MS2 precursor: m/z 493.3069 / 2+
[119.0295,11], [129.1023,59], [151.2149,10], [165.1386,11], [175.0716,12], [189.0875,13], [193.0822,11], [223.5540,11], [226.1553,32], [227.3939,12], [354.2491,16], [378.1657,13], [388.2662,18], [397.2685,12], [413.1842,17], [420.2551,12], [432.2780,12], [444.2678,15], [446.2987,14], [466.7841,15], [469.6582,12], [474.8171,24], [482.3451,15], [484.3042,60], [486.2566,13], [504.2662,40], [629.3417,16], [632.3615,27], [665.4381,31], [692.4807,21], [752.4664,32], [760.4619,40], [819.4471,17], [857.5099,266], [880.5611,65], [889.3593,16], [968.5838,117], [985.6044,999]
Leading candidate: KPKKPLTSS
Estimated confidence: confident
Runners-up: -
Backbone bonds with an ion: 7 of 8
Fragment matches: 175.07 [y2-H2O+], 193.08 [y2+], 226.16 [b2+], 354.25 [b3+], 388.27 [b7-H2O++], 397.27 [b7++], 420.26 [y8-H2O++], 482.35 [b4+], 484.30 [parent-H2O++], 486.26 [y5-H2O+], 504.27 [y5+], 632.36 [y6+], 665.44 [internal-PKKPLT], 692.48 [b6+], 760.46 [y7+], 857.51 [y8+], 880.56 [b8+], 985.60 [parent+]

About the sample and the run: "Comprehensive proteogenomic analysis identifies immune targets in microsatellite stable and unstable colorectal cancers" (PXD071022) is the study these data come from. The origin of the sample is Homo sapiens. Sample details: material: primary tumor tissue (large intestine); clinical group: mucinous adenocarcinoma; extract: HLA class I peptides (W6/32 immunoprecipitation). Data were acquired on peptides that had not been treated with a protease. The mass spectrometer used for acquisition was Orbitrap Ascend.